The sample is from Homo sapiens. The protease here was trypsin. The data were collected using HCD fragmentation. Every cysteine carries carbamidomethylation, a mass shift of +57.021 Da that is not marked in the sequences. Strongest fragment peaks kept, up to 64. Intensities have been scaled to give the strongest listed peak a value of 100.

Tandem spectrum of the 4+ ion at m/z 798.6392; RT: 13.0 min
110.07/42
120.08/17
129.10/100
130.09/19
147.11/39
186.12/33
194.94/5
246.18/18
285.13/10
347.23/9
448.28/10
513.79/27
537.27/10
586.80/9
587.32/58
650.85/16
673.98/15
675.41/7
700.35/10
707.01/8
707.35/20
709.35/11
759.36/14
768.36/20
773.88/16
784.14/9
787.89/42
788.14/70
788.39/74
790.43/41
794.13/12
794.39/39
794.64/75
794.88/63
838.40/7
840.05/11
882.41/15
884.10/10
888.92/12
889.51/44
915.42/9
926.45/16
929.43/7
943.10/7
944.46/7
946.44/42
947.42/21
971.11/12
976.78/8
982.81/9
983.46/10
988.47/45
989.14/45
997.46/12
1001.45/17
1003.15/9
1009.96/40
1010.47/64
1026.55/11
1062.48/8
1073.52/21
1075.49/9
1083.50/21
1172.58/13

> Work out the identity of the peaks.
147.11 (y1) | 246.18 (y2) | 347.23 (y3) | 448.28 (y4) | 675.41 (y6) | 790.43 (y7) | 889.51 (y8) | 1026.55 (y9) | 513.79 (y9^2) | 587.32 (y10^2) | 709.35 (y12^2) | 773.88 (y13^2) | 838.40 (y14^2) | 888.92 (y15^2) | 946.44 (y16^2) | 1010.47 (y17^2) | 673.98 (y17^3) | 707.01 (y18^3) | 926.45 (y23^3) | 988.47 (y24^3) | 700.35 (b5) | 944.46 (b7) | 1073.52 (b8) | 537.27 (b8^2) | 1172.58 (b9) | 586.80 (b9^2) | 650.85 (b10^2) | 1009.96 (b16^2) | 1083.50 (b17^2) | 768.36 (b18^3) | 882.41 (b21^3) | 915.42 (b22^3) | 982.81 (b24^3) | 129.10 (y1-H2O) | 130.09 (y1-NH3) | 1001.45 (b16-NH3^2) | 794.13 (p-H2O^4) | 794.39 (p-NH3^4) | 285.13 (int(FH)) | 110.07 (immonium H) | 120.08 (immonium F) | 794.64 (p-NH3^4+i) | 794.88 (p-NH3^4+2i)

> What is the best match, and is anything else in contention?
{"(+43.01)-GKWERPFEVKDTEEEDFHVDQVTTVK": "99%"}

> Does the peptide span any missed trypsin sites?
Yes, 2; the enzyme did not cut after K2 and K10.

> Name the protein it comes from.
Alpha-1-antitrypsin (SERPINA1, P01009), residues 216 to 241.